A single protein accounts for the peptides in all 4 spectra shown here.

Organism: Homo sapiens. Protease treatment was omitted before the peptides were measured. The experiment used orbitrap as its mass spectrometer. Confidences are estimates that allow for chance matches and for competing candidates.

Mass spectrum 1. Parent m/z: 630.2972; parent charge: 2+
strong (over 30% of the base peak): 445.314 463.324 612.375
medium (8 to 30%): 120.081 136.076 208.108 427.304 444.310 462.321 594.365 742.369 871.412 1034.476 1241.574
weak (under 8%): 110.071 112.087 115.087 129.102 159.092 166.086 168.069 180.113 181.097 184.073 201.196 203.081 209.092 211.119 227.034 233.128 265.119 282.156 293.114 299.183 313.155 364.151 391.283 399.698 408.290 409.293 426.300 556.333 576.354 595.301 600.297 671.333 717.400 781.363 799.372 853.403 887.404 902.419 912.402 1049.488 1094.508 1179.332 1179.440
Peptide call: QPYEAARMFF, 0.99
Ions assigned:
m/z 166.086: y(1)
m/z 313.155: y(2)
m/z 600.297: y(4)
m/z 671.333: y(5)
m/z 742.369: y(6)
m/z 871.412: y(7)
m/z 1034.476: y(8)
m/z 1094.508: b(9)
m/z 853.403: y(7)-H2O
m/z 208.108: b(2)-H2O
m/z 209.092: b(2)-NH3
m/z 799.372: b(7)-NH3
m/z 399.698: b(7)-H2O^2
m/z 299.183: int AAR
m/z 364.151: int YEA
m/z 112.087: immonium R-NH3
m/z 120.081: immonium F
m/z 136.076: immonium Y

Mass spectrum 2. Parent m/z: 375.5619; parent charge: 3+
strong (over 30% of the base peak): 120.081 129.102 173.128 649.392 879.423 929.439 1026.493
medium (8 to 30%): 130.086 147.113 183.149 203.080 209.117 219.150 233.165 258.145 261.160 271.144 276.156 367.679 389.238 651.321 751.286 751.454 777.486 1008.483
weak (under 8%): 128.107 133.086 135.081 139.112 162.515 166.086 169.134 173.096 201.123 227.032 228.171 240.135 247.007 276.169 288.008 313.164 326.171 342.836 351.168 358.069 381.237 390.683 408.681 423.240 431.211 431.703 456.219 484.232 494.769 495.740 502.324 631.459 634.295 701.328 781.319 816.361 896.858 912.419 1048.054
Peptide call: TVFKFLLEK, 0.99
Ions assigned:
m/z 147.113: y(1)
m/z 276.156: y(2)
m/z 389.238: y(3)
m/z 502.324: y(4)
m/z 649.392: y(5)
m/z 777.486: y(6)
m/z 201.123: b(2)
m/z 129.102: y(1)-H2O
m/z 130.086: y(1)-NH3
m/z 258.145: y(2)-H2O
m/z 173.128: a(2)
m/z 423.240: int FKF
m/z 120.081: immonium F

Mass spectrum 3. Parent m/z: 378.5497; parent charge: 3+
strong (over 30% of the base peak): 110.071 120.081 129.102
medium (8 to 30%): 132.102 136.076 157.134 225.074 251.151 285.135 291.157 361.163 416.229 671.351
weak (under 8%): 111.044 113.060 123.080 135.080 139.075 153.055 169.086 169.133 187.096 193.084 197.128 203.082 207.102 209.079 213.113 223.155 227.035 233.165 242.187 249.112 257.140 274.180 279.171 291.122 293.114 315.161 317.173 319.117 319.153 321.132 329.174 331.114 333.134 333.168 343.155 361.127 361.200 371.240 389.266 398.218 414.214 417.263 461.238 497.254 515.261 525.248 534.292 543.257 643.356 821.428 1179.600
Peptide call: ALKEYIHFL, 0.85
Ions assigned:
m/z 132.102: y(1)
m/z 279.171: y(2)
m/z 416.229: y(3)
m/z 821.428: y(6)
m/z 398.218: y(3)-H2O
m/z 157.134: a(2)
m/z 414.214: int YIH
m/z 534.292: int LKEY
m/z 543.257: int EYIH
m/z 110.071: immonium H
m/z 120.081: immonium F
m/z 136.076: immonium Y

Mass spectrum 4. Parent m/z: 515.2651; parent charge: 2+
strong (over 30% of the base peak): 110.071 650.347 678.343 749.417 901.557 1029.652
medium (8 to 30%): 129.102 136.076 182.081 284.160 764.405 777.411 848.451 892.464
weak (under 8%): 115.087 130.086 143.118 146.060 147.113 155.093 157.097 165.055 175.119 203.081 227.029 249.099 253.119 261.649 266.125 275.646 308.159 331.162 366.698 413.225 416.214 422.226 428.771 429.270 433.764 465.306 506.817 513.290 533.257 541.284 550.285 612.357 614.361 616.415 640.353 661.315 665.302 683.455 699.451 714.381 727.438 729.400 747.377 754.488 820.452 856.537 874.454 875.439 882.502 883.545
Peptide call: HQRQQVAY, 0.99
Ions assigned:
m/z 182.081: y(1)
m/z 253.119: y(2)
m/z 764.405: y(6)
m/z 892.464: y(7)
m/z 266.125: b(2)
m/z 422.226: b(3)
m/z 550.285: b(4)
m/z 275.646: b(4)^2
m/z 678.343: b(5)
m/z 777.411: b(6)
m/z 848.451: b(7)
m/z 747.377: y(6)-NH3
m/z 875.439: y(7)-NH3
m/z 249.099: b(2)-NH3
m/z 533.257: b(4)-NH3
m/z 661.315: b(5)-NH3
m/z 331.162: b(5)-NH3^2
m/z 416.214: b(7)-NH3^2
m/z 650.347: a(5)
m/z 749.417: a(6)
m/z 820.452: a(7)
m/z 413.225: int QRQ
m/z 541.284: int QRQQ
m/z 110.071: immonium H
m/z 136.076: immonium Y

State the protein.
TPR and ankyrin repeat-containing protein 1 (TRANK1, O15050).